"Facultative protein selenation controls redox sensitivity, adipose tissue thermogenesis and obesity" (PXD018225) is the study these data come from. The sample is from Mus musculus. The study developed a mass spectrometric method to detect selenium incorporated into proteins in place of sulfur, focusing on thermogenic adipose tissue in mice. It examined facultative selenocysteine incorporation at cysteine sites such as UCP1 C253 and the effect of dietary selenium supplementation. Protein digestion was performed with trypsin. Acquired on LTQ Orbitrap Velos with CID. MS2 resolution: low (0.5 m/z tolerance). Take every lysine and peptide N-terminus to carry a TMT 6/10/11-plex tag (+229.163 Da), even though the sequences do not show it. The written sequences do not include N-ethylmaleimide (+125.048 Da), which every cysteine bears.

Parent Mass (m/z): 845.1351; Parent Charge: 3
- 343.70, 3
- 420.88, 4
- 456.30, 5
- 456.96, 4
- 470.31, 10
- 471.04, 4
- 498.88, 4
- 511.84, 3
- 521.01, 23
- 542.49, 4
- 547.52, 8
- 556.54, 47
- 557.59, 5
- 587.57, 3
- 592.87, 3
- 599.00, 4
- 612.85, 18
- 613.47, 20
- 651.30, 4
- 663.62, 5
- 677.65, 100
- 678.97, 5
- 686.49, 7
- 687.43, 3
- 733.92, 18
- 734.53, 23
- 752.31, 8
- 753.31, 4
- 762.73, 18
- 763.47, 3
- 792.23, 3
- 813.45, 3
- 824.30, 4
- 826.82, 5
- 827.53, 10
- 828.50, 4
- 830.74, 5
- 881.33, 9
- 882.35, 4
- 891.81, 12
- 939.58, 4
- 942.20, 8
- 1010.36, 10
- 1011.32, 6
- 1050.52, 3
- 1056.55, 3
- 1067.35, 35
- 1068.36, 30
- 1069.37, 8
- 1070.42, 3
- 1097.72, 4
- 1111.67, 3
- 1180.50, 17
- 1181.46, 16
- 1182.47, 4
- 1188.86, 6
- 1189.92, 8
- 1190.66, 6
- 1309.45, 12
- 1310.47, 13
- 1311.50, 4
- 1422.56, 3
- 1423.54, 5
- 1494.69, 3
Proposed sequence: KVPGVTAIELGEETCTFR
Posterior probability: 0.99
Elemental formula: C107[13C]8H187N25[15N]2O34S | Calculated monoisotopic mass: 2532.3664 Da | Error: +6.8 ppm | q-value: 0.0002 | Order not fixed by the main ion series: K1-V2, P3-G4, C15-R18
Fragment assignments: b2 2+ = 343.70; b4 2+ = 420.88; b5 2+ = 470.31; b6 2+ = 521.01; b7 2+ = 556.54; b8 2+ = 612.85; y4 = 651.30; b9 2+ = 677.65; b2 = 686.49; b2 iso1 = 687.43; b10 2+ = 733.92; y5 = 752.31; y5 iso1 = 753.31; b11 2+ = 762.73; y6 = 881.33; y6 iso1 = 882.35; b13 2+ = 891.81; b5 = 939.58; b14 2+ = 942.20; y7 = 1010.36; y7 iso1 = 1011.32; y8 = 1067.35; y8 iso1 = 1068.36; b7 = 1111.67; y9 = 1180.50; y9 iso1 = 1181.46; y10 = 1309.45; y11 = 1422.56